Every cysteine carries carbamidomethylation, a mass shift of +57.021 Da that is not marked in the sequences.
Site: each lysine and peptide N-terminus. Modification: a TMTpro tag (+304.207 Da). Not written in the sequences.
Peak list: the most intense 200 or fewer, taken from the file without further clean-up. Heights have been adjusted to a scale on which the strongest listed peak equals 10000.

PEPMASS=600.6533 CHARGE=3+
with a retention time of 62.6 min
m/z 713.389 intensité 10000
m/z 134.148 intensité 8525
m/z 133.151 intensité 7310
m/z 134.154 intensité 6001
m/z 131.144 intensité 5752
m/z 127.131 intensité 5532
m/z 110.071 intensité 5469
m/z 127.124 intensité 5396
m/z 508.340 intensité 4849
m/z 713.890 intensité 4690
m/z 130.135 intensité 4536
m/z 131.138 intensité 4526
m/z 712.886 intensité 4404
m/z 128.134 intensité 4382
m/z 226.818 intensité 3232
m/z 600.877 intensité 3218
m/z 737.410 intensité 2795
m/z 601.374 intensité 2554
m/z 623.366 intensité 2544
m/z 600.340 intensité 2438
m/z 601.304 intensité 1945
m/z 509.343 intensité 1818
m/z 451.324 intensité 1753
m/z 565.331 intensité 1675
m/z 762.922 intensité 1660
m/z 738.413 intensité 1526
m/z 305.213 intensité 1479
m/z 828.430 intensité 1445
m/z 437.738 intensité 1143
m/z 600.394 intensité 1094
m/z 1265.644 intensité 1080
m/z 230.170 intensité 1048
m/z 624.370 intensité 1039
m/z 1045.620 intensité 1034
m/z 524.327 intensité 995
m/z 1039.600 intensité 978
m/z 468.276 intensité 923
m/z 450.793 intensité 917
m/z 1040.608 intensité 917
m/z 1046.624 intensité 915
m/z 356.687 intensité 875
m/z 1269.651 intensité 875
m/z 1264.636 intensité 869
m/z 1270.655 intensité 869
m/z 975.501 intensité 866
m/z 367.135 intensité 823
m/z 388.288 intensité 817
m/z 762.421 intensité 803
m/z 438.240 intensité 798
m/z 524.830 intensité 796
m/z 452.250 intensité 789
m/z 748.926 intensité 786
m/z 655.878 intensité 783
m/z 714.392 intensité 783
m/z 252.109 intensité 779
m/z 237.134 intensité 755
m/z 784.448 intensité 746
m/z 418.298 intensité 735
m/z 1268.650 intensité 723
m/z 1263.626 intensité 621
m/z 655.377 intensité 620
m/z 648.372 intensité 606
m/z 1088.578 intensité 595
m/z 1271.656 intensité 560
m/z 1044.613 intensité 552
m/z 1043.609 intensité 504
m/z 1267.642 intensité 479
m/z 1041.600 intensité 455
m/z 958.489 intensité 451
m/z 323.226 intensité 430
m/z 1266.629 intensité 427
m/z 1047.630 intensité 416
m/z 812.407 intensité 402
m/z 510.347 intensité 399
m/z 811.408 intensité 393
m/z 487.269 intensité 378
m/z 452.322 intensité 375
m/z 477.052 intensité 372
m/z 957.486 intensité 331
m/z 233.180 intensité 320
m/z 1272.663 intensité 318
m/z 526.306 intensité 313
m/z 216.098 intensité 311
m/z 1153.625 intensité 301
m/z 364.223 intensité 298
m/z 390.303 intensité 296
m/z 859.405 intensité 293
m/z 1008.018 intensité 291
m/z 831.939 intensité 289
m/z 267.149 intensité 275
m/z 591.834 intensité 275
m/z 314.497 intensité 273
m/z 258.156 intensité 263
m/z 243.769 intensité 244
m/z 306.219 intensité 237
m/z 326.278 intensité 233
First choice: M(+15.99)IM(+15.99)LFTNSHTIR
How sure: 0.99
Modified residues: oxidation on M1 and oxidation on M3; Chemical formula: C72[13C]7H131N19[15N]2O22S2; Theoretical neutral mass: 1798.9395 Da; Intensity explained: 44%; Backbone bonds with an ion: 6 of 11; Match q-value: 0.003; Residues whose order the peaks leave open: T6-S8, H9-R12
Fragment assignments: 110.071 imm H, 127.124 reporter ion, 127.131 reporter ion, 128.134 reporter ion, 130.135 reporter ion, 131.138 reporter ion, 131.144 reporter ion, 133.151 reporter ion, 134.148 reporter ion, 134.154 reporter ion, 305.213 intact tag, 306.219 intact tag M+1, 452.250 b1, 526.306 y4, 565.331 b2, 648.372 b3-CH4SO, 811.408 y7-NH3, 812.407 y7-NH3 M+1, 828.430 y7, 957.486 y8-H2O, 958.489 y8-NH3, 975.501 y8, 1088.578 y9

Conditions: The enzyme used for digestion was trypsin. Spectrometer: Orbitrap Fusion Lumos.